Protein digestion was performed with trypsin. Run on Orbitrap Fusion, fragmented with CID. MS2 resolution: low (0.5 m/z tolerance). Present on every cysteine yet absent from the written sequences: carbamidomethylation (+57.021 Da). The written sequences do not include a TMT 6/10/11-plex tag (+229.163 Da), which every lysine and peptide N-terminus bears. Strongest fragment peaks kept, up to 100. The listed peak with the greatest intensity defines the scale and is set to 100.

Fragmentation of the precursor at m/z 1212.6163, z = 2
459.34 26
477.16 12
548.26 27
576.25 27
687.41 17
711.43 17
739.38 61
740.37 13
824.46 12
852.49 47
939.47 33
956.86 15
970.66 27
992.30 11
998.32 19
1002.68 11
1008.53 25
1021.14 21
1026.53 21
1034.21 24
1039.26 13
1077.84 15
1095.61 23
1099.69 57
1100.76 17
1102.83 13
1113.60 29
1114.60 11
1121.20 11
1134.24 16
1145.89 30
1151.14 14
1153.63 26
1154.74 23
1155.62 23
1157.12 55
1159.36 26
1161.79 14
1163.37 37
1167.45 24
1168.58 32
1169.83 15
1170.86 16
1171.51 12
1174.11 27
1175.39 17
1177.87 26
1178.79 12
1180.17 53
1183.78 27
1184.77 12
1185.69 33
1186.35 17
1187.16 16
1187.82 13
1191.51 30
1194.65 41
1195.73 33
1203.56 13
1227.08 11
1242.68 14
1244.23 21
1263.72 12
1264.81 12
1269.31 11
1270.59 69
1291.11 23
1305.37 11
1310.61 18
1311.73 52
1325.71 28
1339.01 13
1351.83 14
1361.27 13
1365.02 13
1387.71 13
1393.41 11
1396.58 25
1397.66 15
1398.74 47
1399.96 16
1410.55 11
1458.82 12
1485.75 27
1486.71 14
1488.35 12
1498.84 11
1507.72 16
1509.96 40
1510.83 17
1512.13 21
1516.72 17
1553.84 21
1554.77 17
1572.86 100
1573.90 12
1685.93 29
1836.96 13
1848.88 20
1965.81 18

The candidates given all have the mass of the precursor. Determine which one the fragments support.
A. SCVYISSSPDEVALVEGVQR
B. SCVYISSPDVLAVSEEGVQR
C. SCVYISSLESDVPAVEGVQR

A, sequence SCVYISSSPDEVALVEGVQR.

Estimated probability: 0.99
Peak identities: y4 at 459.34 | y6 +VE at 687.41 | y9 +VAL at 970.66 | y10 +E at 1099.69 | y12 +PD at 1311.73 | y13 +S at 1398.74 | y14 +S at 1485.75 | y15 +S at 1572.86 | y16 +I at 1685.93 | y17 +Y at 1848.88 | b2 +SC at 477.16 | b3 +V at 576.25 | b4 +Y at 739.38 | b5 +I at 852.49 | b6 +S at 939.47 | b7 +S at 1026.53 | b8 +S at 1113.60 | b10 +PD at 1325.71 | b12 +EV at 1553.84 | b15 +ALV at 1836.96 | b7-H2O at 1008.53 | b8-H2O at 1095.61 | a3 at 548.26 | a4 at 711.43 | a5 at 824.46 | parent-H2O 2+ at 1203.56 | b4 13C at 740.37 | y10 13C at 1100.76 | b8 13C at 1114.60 | y14 13C at 1486.71 | b12 13C at 1554.77 | y15 13C at 1573.90